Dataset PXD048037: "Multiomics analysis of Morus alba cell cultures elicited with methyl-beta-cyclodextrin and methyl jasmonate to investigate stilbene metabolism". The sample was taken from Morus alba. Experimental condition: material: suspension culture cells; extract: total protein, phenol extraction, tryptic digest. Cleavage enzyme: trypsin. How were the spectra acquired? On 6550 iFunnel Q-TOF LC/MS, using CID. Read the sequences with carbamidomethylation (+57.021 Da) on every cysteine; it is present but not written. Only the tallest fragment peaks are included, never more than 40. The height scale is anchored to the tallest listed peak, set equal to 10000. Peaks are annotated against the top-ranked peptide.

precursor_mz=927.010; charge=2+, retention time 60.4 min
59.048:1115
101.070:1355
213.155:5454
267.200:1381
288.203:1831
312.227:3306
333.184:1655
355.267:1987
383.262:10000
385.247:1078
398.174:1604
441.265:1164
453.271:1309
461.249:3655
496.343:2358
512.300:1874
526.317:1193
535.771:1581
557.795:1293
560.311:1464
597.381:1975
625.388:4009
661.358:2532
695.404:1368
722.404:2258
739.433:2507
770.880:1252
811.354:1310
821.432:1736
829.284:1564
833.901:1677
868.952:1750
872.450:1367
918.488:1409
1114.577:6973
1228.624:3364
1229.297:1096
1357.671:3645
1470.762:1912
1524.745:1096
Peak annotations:
Q immonium: 101.07
b2: 213.16
b3: 312.23
y3: 333.18
a4: 355.27
b4: 383.26
y4: 461.25
b5: 496.34
y10^2: 557.80
y5: 560.31
b6: 625.39
y6: 661.36
b7-17: 722.40
b7: 739.43
y16-17^2: 868.95
y8-17: 872.45
precursor-17^2: 918.49
y10: 1114.58
y11: 1228.62
y12: 1357.67
y13: 1470.76
y14-17: 1524.75
Candidate: VIVAIENPQDITVQSAR
Estimated confidence: almost certain
Modified residues: none; Elemental formula: C80H137N23O27; Matched intensity: 71%; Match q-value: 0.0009; Protein: Small ribosomal subunit protein uS2 (L484_003583, W9RF52); Protein positions: 69-85; Precursor neutral mass: 1852.005 Da; Order not shown by the fragments: V1-I2, P8-I11, S15-R17